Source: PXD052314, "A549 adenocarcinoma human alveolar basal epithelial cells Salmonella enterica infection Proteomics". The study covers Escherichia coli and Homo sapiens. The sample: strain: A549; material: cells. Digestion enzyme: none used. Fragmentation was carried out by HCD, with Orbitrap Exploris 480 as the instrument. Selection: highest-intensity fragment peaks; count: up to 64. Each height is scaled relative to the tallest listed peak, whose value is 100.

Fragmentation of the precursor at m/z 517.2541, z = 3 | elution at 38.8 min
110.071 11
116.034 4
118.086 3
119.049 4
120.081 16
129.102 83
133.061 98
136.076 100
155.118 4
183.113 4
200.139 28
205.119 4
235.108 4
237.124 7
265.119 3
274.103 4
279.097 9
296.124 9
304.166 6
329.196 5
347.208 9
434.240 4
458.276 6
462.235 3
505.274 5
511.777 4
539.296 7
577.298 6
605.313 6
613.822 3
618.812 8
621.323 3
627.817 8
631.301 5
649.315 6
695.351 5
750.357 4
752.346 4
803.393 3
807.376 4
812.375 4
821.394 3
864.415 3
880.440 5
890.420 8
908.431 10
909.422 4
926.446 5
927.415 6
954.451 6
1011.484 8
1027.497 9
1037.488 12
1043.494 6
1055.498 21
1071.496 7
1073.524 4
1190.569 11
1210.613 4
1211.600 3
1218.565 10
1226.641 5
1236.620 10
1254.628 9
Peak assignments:
m/z 136.076: Imm-Y
m/z 133.061: y1
m/z 200.139: b2
m/z 120.081: Imm-F
m/z 1236.620: b11-H2O
m/z 279.097: y2-NH3
m/z 1254.628: b11
m/z 347.208: b3
m/z 296.124: y2
m/z 627.817: b11++
m/z 618.812: b11-H2O++
m/z 237.124: internal TY-CO
m/z 649.315: internal PRYMT
m/z 577.298: b10++
m/z 927.415: y7-NH3
m/z 1226.641: a11
m/z 505.274: b5
m/z 329.196: b3-H2O
m/z 812.375: internal PRYMTY
m/z 434.240: b4
m/z 235.108: internal FS
m/z 183.113: b2-NH3
m/z 116.034: y1-NH3
m/z 511.777: b9++
m/z 265.119: internal TY
Likeliest peptide: AKFSATPRYMTYN - almost certain, 99%
Modified residues: none
Formula: C70H104N18O20S
Monoisotopic mass: 1548.7395 Da
Error: +0.6 ppm
Explained intensity: 54%
Bonds covered: 8 of 12
Species: Homo sapiens
Neutral mass: 1548.740 Da